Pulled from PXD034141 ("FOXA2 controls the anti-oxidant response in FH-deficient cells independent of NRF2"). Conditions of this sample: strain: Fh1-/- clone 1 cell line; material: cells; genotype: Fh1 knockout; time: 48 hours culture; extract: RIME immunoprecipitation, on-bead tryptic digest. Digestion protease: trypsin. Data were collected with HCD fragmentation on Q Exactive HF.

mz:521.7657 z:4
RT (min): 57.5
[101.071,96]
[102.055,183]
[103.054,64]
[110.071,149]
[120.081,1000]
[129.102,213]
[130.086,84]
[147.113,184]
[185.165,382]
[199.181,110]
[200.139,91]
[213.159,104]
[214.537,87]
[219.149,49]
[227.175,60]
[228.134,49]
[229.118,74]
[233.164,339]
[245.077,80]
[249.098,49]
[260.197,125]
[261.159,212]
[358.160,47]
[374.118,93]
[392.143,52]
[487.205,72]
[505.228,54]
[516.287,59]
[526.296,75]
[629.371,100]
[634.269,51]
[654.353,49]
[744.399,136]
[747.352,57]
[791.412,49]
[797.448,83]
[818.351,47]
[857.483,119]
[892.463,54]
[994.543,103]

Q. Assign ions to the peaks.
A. 147.113 y1+ +K, 260.197 y2+ +L, 526.296 y4+ +HE, 654.353 y5+ +Q, 791.412 y6+ +H, 892.463 y7+ +T, 261.159 b2+ +FI, 747.352 b6+, 129.102 y1-H2O+, 130.086 y1-NH3+, 233.164 a2+, 199.181 internal II-CO, 227.175 internal II, 229.118 internal ID, 245.077 internal DE, 358.160 internal IDE, 374.118 internal DEE, 487.205 internal IDEE, 101.071 Imm-Q, 102.055 Imm-E, 110.071 Imm-H, 120.081 Imm-F

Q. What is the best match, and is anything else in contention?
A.
1. FIIDEELFGQTHQHELK | 99%
Probable co-eluting peptide: LVNLQHLDLLNNR (3+, m/z 521.30): 213.159 b2+, 516.287 y4+, 629.371 y5+, 744.399 y6+, 857.483 y7+, 994.543 y8+